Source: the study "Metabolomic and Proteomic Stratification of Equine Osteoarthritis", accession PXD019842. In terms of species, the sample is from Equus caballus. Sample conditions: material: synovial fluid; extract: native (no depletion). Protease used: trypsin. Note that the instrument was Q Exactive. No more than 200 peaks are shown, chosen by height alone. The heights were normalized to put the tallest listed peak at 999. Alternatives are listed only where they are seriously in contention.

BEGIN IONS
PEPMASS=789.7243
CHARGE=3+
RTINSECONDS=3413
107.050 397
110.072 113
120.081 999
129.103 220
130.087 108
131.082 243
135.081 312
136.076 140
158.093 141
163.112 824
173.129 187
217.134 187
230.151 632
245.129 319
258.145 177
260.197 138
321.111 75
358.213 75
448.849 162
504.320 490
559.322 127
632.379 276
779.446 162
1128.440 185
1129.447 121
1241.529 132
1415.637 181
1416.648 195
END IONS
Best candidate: (+57.02)-TVMWDHGDELFSLFGAPFLK, 35%
Matched peaks: 260.20 (y2) | 504.32 (y4) | 632.38 (y6) | 779.45 (y7) | 258.15 (b2) | 1128.44 (b9) | 1241.53 (b10) | 129.10 (y1-H2O) | 130.09 (y1-NH3) | 131.08 (a1) | 230.15 (a2) | 217.13 (internal PF-CO) | 245.13 (internal PF) | 358.21 (internal PFL) | 110.07 (Imm-H) | 120.08 (Imm-F) | 1129.45 (b9 iso1)